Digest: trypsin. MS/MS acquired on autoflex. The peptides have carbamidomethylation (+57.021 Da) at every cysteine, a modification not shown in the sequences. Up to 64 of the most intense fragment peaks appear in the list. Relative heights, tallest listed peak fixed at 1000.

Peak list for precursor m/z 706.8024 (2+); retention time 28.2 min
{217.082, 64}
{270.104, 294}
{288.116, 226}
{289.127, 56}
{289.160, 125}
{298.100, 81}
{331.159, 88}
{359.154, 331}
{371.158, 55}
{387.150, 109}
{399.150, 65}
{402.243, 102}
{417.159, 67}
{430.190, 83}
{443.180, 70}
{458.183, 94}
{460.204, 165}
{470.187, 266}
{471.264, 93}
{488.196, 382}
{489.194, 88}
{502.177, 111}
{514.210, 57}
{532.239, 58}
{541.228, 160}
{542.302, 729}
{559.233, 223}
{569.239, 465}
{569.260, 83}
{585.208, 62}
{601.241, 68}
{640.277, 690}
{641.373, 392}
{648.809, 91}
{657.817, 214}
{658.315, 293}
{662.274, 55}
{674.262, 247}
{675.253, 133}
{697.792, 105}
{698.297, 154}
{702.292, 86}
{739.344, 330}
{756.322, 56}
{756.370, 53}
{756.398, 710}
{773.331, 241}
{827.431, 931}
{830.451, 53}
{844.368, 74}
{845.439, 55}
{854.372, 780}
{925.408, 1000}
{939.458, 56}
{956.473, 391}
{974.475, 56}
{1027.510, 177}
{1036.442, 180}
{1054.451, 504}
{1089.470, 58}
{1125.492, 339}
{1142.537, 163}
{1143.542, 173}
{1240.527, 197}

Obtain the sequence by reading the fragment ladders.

Given a precursor m/z of 706.8024 and a charge of 2+, the neutral mass equals 1411.590 Da.

Starting from water plus a proton (19.018), the y series reads from the C-terminus:
y2 289.160: +270.142 = a gap that may be N + R (this step gives no order)
y3 402.243: +113.083 = L/I
y4 569.239: +166.996 = S(+79.97)
y5 640.277: +71.038 = A
y6 739.344: +99.067 = V
y7 854.372: +115.028 = D
y8 925.408: +71.036 = A
y9 1054.451: +129.043 = E
y10 1125.492: +71.041 = A
y11 1240.527: +115.035 = D
Whole peptide (MH+) minus the last y ion: 172.07 = a gap that may be A + T (this step gives no order)

Series: b; read from: N-terminus; start: a proton (1.007):
b 288.116: +287.109 = a gap that may be T + W (this step gives no order)
b 359.154: +71.038 = A
b 488.196: +129.042 = E
b 559.233: +71.037 = A
b 674.262: +115.029 = D
b 773.331: +99.069 = V
b 844.368: +71.037 = A

What the steps support is [172.07]DAEADVAS[+79.9663]L[270.142]; they leave the rest open. Leu and Ile weigh the same, so both are written L.

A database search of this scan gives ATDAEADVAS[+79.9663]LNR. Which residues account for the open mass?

AT weighs 172.085, for the gap of 172.07.
NR weighs 270.144, for the gap of 270.142.
Calculated mass 1411.598 Da; observed 1411.590 Da.

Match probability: 99%
Peak identities: [(925.41, "y8"), (827.43, "y8-H3PO4"), (854.37, "y7"), (542.30, "y5-H3PO4"), (756.40, "y7-H3PO4"), (640.28, "y5"), (1054.45, "y9"), (569.24, "y4"), (641.37, "y6-H3PO4"), (956.47, "y9-H3PO4"), (488.20, "b5"), (1125.49, "y10"), (359.15, "b4"), (739.34, "y6"), (270.10, "b3-H2O"), (658.32, "parent-H3PO4(2+) M+1"), (470.19, "b5-H2O"), (674.26, "b7"), (773.33, "b8"), (288.12, "b3"), (559.23, "b6"), (657.82, "parent-H3PO4(2+)"), (1240.53, "y11"), (1036.44, "y9-H2O"), (1027.51, "y10-H3PO4"), (1143.54, "y11-H3PO4 M+1"), (460.20, "a5"), (1142.54, "y11-H3PO4"), (541.23, "b6-H2O"), (698.30, "parent-NH3(2+)"), (289.16, "y2"), (387.15, "internal DAEA"), (697.79, "parent-H2O(2+)"), (402.24, "y3"), (471.26, "y4-H3PO4"), (331.16, "a4"), (844.37, "b9"), (417.16, "internal TDAE"), (217.08, "internal TD"), (662.27, "y12-H2O(2+)")]